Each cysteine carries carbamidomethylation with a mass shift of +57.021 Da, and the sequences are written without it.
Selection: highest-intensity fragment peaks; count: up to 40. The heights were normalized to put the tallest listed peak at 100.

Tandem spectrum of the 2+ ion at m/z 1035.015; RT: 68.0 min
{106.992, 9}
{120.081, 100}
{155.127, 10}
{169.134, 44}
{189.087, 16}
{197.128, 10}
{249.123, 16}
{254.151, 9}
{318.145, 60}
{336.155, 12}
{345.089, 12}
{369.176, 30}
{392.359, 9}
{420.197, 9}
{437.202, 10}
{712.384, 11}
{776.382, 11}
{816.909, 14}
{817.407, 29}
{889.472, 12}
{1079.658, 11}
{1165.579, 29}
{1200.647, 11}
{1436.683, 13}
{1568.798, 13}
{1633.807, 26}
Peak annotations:
- F immonium, 120.081
- y1, 155.127
- int(PV-CO), 169.134
- b2, 189.087
- int(PV), 197.128
- int(FT), 249.123
- int(PVG), 254.151
- b3-H2O, 318.145
- b3, 336.155
- int(PVGD), 369.176
- b4, 437.202
- y6-CH4SO, 712.384
- y6, 776.382
- y14++, 816.909
- y7, 889.472
- y9, 1165.579
- y10-CH4SO, 1200.647
- y12, 1436.683
Leading candidate: TSFTPVGDVFELNFM[Oxidation]NVK[Label:13C(6)15N(2)]
Certainty: 0.90
Also possible: none in contention
PTMs: oxidation on M15 and a heavy SILAC label on K18; Formula: C88[13C]6H141N19[15N]2O29S; Theoretical neutral mass: 2068.0067 Da; Share of listed intensity explained: 78%; Protein match: Dolichyl-diphosphooligosaccharide--protein glycosyltransferase subunit 2 (RPN2, P04844); Position in protein: 323-340

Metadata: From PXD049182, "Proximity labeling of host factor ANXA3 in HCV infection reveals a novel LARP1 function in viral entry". Sample details: organism: Homo sapiens; hepatitis C virus; strain: Huh7.5; material: cell lysate streptavidin pull-down; extract: biotinylated proteins, streptavidin enrichment, in-gel trypsin digest. The digesting enzyme was trypsin. Acquisition details: instrument Q Exactive, fragmentation HCD.